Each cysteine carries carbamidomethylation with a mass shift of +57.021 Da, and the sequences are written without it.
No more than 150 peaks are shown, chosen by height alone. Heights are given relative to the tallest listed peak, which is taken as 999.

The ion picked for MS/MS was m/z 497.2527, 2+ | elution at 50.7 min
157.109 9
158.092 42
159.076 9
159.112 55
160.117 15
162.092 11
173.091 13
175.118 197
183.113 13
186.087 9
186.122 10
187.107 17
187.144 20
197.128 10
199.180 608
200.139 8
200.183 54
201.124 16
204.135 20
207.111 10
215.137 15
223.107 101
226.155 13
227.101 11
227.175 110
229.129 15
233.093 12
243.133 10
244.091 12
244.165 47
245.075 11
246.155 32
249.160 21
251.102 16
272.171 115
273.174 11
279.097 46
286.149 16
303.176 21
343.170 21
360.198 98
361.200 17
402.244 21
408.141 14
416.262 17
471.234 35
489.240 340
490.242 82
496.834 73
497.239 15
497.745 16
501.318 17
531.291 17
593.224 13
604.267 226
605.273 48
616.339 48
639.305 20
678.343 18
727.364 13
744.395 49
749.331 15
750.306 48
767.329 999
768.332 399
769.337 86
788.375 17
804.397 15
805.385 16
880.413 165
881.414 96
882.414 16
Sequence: IIYN(+0.98)ENAR
Estimated probability: 99%
Modified residues: deamidation on N4 | Chemical formula: C43H68N12O15 | Precursor error: -1.9 ppm | Explained intensity: 79% | Observed mass: 992.491 Da | Order not shown by the fragments: none
Peak assignments:
- 157.109: y(1)-H2O
- 158.092: y(1)-NH3
- 175.118: y(1)
- 186.087: int(NA)
- 199.180: a(2)
- 200.183: a(2) 13C
- 227.175: b(2)
- 229.129: y(2)-NH3
- 244.091: int(EN)
- 245.075: int(N(+0.98)E)
- 246.155: y(2)
- 251.102: int(YN(+0.98)-CO)
- 279.097: int(YN(+0.98))
- 343.170: y(3)-NH3
- 360.198: y(3)
- 361.200: y(3) 13C
- 408.141: int(YN(+0.98)E)
- 471.234: y(4)-H2O
- 489.240: y(4)
- 490.242: y(4) 13C
- 604.267: y(5)
- 605.273: y(5) 13C
- 750.306: y(6)-NH3
- 767.329: y(6)
- 768.332: y(6) 13C
- 769.337: y(6) 13C2
- 880.413: y(7)
- 881.414: y(7) 13C
- 882.414: y(7) 13C2

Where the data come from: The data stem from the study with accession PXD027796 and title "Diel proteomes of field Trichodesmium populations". Field populations of the nitrogen-fixing cyanobacterium Trichodesmium were sampled over a diel cycle in the subtropical Atlantic to follow day-night oscillations of the proteome. Colonies were collected in biological triplicate at several time points, and the study asks how photosynthesis and nitrogen fixation can occur together during the day. Conditions of this sample: organism: Trichodesmium; material: colonies of mixed morphology; setting: open ocean surface, subtropical Atlantic; extract: SDS protein extract, tryptic digest. Cleaved with trypsin. Measured on Q Exactive HF.